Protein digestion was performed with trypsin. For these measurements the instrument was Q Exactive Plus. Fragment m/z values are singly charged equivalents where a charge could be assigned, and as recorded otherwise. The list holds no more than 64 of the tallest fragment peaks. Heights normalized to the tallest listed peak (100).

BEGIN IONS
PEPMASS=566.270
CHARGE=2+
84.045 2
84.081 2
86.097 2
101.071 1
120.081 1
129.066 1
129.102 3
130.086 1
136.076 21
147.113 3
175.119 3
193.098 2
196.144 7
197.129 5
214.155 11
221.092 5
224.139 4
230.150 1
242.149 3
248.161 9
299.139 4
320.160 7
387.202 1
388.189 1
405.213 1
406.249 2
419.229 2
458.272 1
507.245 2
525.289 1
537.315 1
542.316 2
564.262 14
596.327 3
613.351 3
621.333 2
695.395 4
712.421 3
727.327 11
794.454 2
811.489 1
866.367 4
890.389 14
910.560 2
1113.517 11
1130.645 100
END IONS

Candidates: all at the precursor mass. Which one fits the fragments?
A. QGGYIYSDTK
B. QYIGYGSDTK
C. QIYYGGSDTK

Best fit: C
Tally of matched b and y ions: 2 for A, 5 for B and 8 for C.

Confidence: confident, 99%
What each peak is: Imm-Q-NH3 (84.045) | Imm-K-NH3 (84.081) | Imm-L/I (86.097) | a1 (101.071) | y1-H2O (129.102) | y1-NH3 (130.086) | Imm-Y (136.076) | y1 (147.113) | a2 (214.155) | b2-H2O (224.139) | y2-H2O (230.150) | b2 (242.149) | y2 (248.161) | b3-H2O (387.202) | b3-NH3 (388.189) | b3 (405.213) | y5 (507.245) | y6 (564.262) | y7 (727.327) | b8-H2O (866.367) | y8 (890.389)